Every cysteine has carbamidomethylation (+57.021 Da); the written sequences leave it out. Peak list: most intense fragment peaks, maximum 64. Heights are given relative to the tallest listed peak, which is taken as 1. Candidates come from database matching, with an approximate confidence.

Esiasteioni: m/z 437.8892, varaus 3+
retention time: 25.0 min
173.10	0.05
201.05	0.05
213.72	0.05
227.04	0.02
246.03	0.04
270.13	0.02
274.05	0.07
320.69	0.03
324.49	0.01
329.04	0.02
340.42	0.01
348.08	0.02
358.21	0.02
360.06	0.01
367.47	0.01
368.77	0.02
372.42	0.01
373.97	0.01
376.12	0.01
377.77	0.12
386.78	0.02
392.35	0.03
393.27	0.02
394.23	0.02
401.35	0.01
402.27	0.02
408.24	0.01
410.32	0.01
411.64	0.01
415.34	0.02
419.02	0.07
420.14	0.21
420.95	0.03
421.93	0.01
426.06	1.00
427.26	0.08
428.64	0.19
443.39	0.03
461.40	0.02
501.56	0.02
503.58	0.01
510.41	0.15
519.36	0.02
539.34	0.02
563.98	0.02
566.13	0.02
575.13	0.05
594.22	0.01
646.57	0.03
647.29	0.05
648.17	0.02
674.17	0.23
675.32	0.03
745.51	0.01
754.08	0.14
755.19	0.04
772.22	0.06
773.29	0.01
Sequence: CLPDGQTLPPGR isolated at M+1
P(correct): 0.80
Assignments:
173.10	0.05 "unassigned"
201.05	0.05 "unassigned"
213.72	0.05 "unassigned"
227.04	0.02 "unassigned"
246.03	0.04 "a2"
270.13	0.02 "y5 2+"
274.05	0.07 "b2"
320.69	0.03 "y6 2+"
324.49	0.01 "unassigned"
329.04	0.02 "unassigned"
340.42	0.01 "unassigned"
348.08	0.02 "unassigned"
358.21	0.02 "unassigned"
360.06	0.01 "unassigned"
367.47	0.01 "unassigned"
368.77	0.02 "unassigned"
372.42	0.01 "unassigned"
373.97	0.01 "unassigned"
376.12	0.01 "unassigned"
377.77	0.12 "b7-H2O 2+"
386.78	0.02 "b7 2+"
392.35	0.03 "unassigned"
393.27	0.02 "unassigned"
394.23	0.02 "unassigned"
401.35	0.01 "unassigned"
402.27	0.02 "unassigned"
408.24	0.01 "unassigned"
410.32	0.01 "unassigned"
411.64	0.01 "unassigned"
415.34	0.02 "unassigned"
419.02	0.07 "unassigned"
420.14	0.21 "unassigned"
420.95	0.03 "unassigned"
421.93	0.01 "unassigned"
426.06	1.00 "y4"
427.26	0.08 "unassigned"
428.64	0.19 "unassigned"
443.39	0.03 "unassigned"
461.40	0.02 "unassigned"
501.56	0.02 "unassigned"
503.58	0.01 "unassigned"
510.41	0.15 "y10-H2O 2+"
519.36	0.02 "y10 2+"
539.34	0.02 "unassigned"
563.98	0.02 "unassigned"
566.13	0.02 "unassigned"
575.13	0.05 "unassigned"
594.22	0.01 "unassigned"
646.57	0.03 "unassigned"
647.29	0.05 "unassigned"
648.17	0.02 "unassigned"
674.17	0.23 "unassigned"
675.32	0.03 "unassigned"
745.51	0.01 "unassigned"
754.08	0.14 "unassigned"
755.19	0.04 "unassigned"
772.22	0.06 "b7"
773.29	0.01 "b7 isotope"

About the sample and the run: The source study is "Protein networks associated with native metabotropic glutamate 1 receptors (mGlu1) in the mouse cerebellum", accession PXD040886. Organism of origin: Mus musculus. Digestion of the proteins employed trypsin. Acquisition: CID on LTQ Orbitrap. MS2 resolution: low (0.5 m/z tolerance).